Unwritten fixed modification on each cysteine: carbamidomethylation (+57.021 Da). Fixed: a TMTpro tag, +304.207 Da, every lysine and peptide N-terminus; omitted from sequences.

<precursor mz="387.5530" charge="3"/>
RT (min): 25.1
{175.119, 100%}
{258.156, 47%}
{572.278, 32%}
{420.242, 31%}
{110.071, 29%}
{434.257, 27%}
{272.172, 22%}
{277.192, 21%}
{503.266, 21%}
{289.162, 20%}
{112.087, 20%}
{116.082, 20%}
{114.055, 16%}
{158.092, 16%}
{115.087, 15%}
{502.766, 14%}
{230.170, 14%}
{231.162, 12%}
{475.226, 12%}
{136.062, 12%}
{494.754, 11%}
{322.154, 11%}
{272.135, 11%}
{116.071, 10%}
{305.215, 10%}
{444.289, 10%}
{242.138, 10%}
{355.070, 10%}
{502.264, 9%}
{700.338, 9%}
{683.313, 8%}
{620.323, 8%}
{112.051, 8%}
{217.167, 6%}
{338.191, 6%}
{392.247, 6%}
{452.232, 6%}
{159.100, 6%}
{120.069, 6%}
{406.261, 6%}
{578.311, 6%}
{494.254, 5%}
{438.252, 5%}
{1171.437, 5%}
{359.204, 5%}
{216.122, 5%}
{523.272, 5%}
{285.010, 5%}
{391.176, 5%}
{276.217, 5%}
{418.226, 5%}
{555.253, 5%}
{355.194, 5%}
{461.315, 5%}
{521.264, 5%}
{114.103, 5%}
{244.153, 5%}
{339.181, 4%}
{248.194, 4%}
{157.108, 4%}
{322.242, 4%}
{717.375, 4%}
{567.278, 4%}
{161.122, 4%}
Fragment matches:
y1 +R: 175.12
y2 +N: 289.16
y4 +GE: 475.23
y5 +P: 572.28
y6 +Q: 700.34
b1 +R: 461.32
b1++: 231.16
y1-H2O: 157.11
y1-NH3: 158.09
y2-NH3: 272.14
y5-NH3: 555.25
y6-NH3: 683.31
R-NH3 immonium: 112.09
tag ion: 305.22
Top candidate: RQPGENR (99%)
PTMs: only the fixed ones
Elemental formula: C41[13C]7H82N16[15N]2O15
Precursor error: -0.9 ppm
Cleavages seen: 5 of 6
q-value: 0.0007
Species: Homo sapiens

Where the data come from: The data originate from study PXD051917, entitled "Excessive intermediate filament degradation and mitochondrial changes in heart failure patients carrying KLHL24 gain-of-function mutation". The sample is from Homo sapiens. Cleavage enzyme: trypsin. Instrument: Orbitrap Exploris 480; fragmentation: HCD.